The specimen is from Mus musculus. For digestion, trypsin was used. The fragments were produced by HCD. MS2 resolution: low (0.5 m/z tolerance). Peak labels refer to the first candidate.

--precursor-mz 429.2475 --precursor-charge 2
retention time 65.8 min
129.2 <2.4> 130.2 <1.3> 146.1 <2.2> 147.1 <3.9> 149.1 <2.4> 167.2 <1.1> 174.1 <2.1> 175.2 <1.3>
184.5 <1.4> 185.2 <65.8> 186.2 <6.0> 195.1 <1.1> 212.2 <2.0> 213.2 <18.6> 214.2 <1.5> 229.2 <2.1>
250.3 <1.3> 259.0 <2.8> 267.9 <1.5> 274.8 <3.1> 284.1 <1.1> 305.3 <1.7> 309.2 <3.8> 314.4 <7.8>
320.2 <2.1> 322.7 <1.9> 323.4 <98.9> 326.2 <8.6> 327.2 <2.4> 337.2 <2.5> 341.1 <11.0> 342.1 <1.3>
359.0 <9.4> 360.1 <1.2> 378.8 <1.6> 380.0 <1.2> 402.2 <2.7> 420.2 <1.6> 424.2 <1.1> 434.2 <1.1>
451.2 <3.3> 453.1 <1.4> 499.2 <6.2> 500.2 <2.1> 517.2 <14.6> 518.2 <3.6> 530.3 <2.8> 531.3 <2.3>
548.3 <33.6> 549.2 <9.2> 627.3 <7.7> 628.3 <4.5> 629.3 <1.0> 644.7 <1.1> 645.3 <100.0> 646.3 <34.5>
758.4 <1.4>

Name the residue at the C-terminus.
K (lysine).

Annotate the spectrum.
ion	m/z
y1	147.1
y2	337.2
y3	451.2
y4	548.3
y4++	274.8
y5	645.3
y5++	323.4
b2	213.2
y1-H2O	129.2
y2-NH3	320.2
y4-H2O	530.3
y5-H2O	627.3
a2	185.2
y4 M+1	549.2
y5 M+1	646.3

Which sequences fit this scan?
{"VLPPNW[Trp->Kynurenin]K": 0.90}

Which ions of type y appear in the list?
y1, y2, y3, y4 and y5.

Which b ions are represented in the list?
b2.

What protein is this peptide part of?
Small ribosomal subunit protein uS15 (Rps13, P62301), residues 134 to 140; it is shared, with other genes numbering 1.